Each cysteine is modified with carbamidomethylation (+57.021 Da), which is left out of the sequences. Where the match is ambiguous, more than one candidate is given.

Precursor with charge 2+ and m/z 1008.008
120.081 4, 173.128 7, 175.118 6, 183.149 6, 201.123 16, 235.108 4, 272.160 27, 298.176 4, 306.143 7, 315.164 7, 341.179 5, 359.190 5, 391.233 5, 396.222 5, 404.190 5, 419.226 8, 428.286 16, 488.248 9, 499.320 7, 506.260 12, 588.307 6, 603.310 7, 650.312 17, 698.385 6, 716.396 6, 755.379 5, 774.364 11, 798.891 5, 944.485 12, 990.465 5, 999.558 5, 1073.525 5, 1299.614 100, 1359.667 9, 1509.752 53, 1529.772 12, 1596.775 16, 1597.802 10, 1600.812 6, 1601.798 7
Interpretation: SIAFSPIPEEGLGEAINDR (confident)
PTMs: none
Intensity explained: 78%
Bonds covered: 12 of 18
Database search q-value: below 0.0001
Residues the ladder does not order: S1-I2, P8-E9, G11-L12, G13-E14, A15-I16, N17-D18
Identified fragments:
  120.081 imm F
  173.128 a2
  175.118 y1
  201.123 b2
  235.108 internal FS
  272.160 b3
  298.176 internal SPI
  306.143 internal AFS
  391.233 a4
  404.190 y3
  419.226 b4
  488.248 b5-H2O
  506.260 b5
  588.307 y5
  603.310 b6
  650.312 y12²⁺
  698.385 b7-H2O
  716.396 b7
  755.379 y14²⁺
  774.364 y7
  798.891 y15²⁺
  944.485 y9
  1073.525 y10
  1299.614 y12
  1509.752 y14
  1596.775 y15

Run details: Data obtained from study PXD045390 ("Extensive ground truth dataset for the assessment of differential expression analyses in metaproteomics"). The digestion used trypsin. Data were collected with HCD fragmentation on Orbitrap Exploris 480.